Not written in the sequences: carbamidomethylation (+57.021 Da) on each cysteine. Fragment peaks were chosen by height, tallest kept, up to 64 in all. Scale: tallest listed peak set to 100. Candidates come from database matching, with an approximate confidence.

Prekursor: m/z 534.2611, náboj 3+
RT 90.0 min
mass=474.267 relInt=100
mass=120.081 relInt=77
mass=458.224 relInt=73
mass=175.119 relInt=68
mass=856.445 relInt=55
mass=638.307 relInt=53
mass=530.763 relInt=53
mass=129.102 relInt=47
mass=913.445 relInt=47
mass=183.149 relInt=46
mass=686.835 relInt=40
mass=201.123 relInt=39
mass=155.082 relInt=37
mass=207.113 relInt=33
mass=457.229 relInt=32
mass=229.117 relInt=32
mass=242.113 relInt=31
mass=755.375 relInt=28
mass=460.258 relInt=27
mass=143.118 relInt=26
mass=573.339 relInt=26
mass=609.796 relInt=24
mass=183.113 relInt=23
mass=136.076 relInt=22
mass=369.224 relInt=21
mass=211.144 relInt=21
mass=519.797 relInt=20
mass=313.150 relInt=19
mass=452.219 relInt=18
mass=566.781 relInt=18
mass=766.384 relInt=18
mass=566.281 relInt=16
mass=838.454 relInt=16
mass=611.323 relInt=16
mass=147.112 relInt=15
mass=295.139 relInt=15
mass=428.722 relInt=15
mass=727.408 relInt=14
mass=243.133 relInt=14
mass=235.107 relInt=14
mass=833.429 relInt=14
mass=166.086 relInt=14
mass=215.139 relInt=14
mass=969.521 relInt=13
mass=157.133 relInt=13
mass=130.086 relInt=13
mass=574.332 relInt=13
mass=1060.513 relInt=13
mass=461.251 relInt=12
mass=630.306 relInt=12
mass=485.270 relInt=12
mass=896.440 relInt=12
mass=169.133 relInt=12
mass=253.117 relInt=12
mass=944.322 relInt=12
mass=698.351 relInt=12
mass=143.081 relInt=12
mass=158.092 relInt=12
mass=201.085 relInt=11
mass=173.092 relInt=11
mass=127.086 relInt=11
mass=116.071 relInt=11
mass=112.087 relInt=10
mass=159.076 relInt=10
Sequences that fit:
1. LDPGSAFGTGSHPTTR - low
2. IDPGSAFGTGSHPTTR - low
The I/L forms fit the peaks equally well.
Measured neutral mass: 1599.761 Da
Ion assignments (best match): 175.12 y1 +R, 474.27 y4 +PTT, 611.32 y5 +H, 698.35 y6 +S, 755.38 y7 +G, 428.72 y8(2+) +T, 913.45 y9 +G, 457.23 y9(2+), 1060.51 y10 +F, 530.76 y10(2+), 566.28 y11(2+) +A, 609.80 y12(2+) +S, 638.31 y13(2+) +G, 686.84 y14(2+) +P, 458.22 y14(3+), 229.12 b2 +LD, 158.09 y1-NH3, 452.22 b5-H2O, 201.12 a2, 127.09 internal PG-CO, 155.08 internal PG, 159.08 internal SA, 242.11 internal PGS, 313.15 internal PGSA, 112.09 Imm-R-NH3, 120.08 Imm-F, 566.78 y11(2+) isotope

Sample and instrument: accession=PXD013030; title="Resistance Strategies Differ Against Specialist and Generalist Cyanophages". Sample conditions: organism: Synechococcus; treatment: cyanophage infection. The peptides result from digestion with trypsin. These are HCD spectra acquired on Q Exactive.